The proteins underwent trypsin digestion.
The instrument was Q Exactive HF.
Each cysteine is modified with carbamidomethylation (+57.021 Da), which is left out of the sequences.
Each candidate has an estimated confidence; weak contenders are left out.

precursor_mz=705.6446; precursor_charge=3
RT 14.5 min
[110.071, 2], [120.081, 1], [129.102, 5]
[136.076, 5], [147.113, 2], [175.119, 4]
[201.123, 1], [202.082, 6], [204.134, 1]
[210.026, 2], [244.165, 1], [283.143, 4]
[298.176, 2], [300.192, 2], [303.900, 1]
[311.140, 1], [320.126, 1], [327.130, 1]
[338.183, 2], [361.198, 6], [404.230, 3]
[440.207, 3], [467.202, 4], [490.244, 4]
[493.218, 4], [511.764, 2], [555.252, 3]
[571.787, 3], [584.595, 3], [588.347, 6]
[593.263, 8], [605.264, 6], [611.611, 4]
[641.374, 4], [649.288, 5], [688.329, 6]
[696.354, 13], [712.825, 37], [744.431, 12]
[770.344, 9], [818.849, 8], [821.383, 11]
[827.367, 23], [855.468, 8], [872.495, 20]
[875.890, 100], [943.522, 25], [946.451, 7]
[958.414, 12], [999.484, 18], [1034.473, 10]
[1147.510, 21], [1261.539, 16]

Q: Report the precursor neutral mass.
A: It comes to 2113.912 Da, via (m/z − 1.00728) × 3.

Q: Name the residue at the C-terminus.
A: Arginine (R)

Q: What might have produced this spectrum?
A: SNYPNDGTFKRDDDEWR
Confidence: high, 99%
Competing matches: nothing close

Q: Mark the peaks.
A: 120.081 imm F; 136.076 imm Y; 175.119 y1; 202.082 b2; 327.130 int. PND; 361.198 y2; 490.244 y3; 605.264 y4; 712.825 y11++; 770.344 y12++; 818.849 y13-NH3++; 827.367 y13++; 875.890 y14++

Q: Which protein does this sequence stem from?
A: ABC transporter domain-containing protein (PPAR00522_LOCUS490, A0A7S0UP19, Polytomella parva), residues 461 to 477.